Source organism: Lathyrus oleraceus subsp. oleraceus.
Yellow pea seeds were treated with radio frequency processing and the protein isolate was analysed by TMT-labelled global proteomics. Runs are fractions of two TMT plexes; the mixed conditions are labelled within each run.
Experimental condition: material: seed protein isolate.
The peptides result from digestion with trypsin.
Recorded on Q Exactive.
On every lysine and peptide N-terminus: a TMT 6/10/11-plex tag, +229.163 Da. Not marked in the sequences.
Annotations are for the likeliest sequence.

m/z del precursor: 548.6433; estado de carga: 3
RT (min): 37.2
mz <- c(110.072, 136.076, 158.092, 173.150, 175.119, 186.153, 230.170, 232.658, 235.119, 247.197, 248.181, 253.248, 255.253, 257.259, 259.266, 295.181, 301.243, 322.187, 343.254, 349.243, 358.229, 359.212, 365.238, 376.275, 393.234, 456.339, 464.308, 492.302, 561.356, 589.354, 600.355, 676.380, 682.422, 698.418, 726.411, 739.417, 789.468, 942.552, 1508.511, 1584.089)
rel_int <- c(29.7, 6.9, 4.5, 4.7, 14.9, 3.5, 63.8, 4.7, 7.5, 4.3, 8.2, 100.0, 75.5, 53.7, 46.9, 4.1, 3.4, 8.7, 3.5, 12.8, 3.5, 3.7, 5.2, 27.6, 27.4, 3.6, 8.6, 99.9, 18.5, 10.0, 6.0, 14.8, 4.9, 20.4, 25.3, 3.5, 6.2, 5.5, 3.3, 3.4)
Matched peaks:
- y1+, 376.275
- y3+, 561.356
- y4+, 676.380
- y5+, 789.468
- b1+, 393.234
- b2+, 492.302
- b3+, 589.354
- b4+, 726.411
- a1+, 365.238
- a2+, 464.308
- a4+, 698.418
- imm. H, 110.072
- imm. Y, 136.076
- whole tag, 230.170
Match: YVPHEIDGQK (almost certain)
Mods: only the fixed ones
Monoisotopic mass: 1642.9085 Da
Error: -0.2 ppm
Intensity explained: 48%
Backbone bonds with an ion: 8 of 9
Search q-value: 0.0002
Organism: Pisum sativum
Residues whose order the peaks leave open: G8-Q9